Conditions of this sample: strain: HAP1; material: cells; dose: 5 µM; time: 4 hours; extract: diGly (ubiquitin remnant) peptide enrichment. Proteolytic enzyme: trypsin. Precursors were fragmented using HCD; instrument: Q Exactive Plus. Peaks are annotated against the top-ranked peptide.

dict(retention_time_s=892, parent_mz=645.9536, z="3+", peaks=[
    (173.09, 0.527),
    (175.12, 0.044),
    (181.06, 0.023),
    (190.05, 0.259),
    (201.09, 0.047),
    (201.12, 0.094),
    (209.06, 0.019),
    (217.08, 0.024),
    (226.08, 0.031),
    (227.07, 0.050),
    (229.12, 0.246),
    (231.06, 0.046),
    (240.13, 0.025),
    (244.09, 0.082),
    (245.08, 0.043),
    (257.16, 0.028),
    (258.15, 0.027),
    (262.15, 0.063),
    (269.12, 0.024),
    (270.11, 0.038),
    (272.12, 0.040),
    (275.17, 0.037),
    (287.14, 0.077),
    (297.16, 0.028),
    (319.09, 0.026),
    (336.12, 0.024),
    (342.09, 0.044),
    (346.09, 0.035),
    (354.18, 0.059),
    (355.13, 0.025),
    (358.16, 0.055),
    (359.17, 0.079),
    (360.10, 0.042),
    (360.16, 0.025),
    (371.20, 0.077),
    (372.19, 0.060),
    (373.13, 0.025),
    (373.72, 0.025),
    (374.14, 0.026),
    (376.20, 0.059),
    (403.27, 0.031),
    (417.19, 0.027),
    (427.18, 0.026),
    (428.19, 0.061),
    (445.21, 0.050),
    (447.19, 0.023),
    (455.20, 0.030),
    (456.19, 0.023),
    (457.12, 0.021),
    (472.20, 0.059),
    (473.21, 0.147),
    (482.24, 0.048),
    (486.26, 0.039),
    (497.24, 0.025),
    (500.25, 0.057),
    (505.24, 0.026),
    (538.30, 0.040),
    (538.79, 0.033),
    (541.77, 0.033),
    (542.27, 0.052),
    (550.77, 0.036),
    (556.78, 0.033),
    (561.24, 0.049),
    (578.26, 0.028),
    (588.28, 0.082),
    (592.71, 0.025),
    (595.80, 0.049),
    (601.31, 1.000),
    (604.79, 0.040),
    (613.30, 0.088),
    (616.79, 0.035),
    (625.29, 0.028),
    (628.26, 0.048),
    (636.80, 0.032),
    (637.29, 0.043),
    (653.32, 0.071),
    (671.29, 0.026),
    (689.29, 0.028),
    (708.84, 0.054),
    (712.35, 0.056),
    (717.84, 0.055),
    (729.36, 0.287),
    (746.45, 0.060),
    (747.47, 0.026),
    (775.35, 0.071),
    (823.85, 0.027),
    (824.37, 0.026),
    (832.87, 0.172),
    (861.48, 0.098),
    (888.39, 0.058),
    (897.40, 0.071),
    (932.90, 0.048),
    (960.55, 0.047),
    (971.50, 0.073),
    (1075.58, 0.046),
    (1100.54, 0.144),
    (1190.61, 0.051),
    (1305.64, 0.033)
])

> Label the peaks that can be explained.
m/z 832.87: y13^2
m/z 861.48: y6
m/z 775.35: y12^2
m/z 653.32: y10^2
m/z 897.40: y14^2
m/z 746.45: y5
m/z 888.39: y14-H2O^2
m/z 717.84: y11^2
m/z 708.84: y11-H2O^2
m/z 1190.61: y9
m/z 595.80: y9^2
m/z 932.90: y15^2
m/z 960.55: y7
m/z 1075.58: y8
m/z 538.30: y8^2
m/z 272.12: b3
m/z 275.17: y2
m/z 1305.64: y10
m/z 403.27: y3
m/z 257.16: y2-H2O
m/z 258.15: y2-NH3
m/z 823.85: y13-H2O^2
m/z 824.37: y13-NH3^2
m/z 373.72: y5^2

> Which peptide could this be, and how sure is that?
1. AAEDDEDDDVDTK[+114.0429]KQK (0.90)
2. AAEDDEDDDVDTKK[+114.0429]QK (0.10)
The peaks do not settle the modification site.